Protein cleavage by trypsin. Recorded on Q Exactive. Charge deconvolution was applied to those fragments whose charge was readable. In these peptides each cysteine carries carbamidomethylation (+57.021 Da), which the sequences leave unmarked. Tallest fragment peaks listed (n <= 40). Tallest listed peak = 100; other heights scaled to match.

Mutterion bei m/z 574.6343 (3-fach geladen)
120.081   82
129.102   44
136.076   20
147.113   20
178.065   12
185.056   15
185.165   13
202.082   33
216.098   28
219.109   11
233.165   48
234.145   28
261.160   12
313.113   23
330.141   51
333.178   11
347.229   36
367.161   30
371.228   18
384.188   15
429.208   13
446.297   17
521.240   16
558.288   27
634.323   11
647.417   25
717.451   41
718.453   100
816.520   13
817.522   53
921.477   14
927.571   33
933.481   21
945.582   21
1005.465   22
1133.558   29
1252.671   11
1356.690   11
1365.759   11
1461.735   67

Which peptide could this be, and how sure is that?
FLSQIKNEQLGMGEK (99%)

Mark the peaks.
120.08: imm. F
129.10: y1-H2O+
147.11: y1+
233.17: a2+
261.16: b2+
333.18: y3+
521.24: y5+
634.32: y6+
1005.47: y9+
1133.56: y10+
1356.69: y12-H2O+
1461.74: y13+

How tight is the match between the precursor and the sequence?
Expected m/z 574.6345; deviation -0.4 ppm.

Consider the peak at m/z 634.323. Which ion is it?
m/z 634.323 represents y6+, namely the last 6 residues (LGMGEK), charge 1+.

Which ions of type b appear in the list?
b2.